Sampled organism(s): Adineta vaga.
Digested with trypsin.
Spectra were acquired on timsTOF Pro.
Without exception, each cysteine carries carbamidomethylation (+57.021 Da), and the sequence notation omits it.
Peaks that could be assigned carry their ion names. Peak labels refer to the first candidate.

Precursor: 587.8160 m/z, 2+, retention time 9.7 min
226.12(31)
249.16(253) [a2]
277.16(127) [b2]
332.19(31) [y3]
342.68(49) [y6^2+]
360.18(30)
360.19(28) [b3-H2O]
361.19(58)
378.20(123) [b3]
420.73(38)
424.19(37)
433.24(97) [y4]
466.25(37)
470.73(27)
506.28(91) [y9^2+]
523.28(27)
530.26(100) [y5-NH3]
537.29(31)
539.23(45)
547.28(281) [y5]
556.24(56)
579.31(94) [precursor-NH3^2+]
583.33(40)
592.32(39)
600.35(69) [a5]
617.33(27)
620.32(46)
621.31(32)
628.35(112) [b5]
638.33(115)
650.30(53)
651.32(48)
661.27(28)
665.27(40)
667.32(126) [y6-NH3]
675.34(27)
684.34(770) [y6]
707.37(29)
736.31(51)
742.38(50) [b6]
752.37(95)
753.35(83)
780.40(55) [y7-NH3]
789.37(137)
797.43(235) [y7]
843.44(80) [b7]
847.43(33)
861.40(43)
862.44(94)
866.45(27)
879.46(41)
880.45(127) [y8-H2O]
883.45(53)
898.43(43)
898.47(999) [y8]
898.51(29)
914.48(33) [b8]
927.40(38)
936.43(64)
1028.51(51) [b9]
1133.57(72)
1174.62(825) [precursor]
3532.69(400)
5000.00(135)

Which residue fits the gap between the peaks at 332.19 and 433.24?
The spacing of 101.05 matches threonine (T), whose residue mass is 101.05.

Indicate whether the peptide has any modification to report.
None to report.

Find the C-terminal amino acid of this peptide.
Lysine, K.

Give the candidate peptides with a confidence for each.
1. YITIHNTANK | confident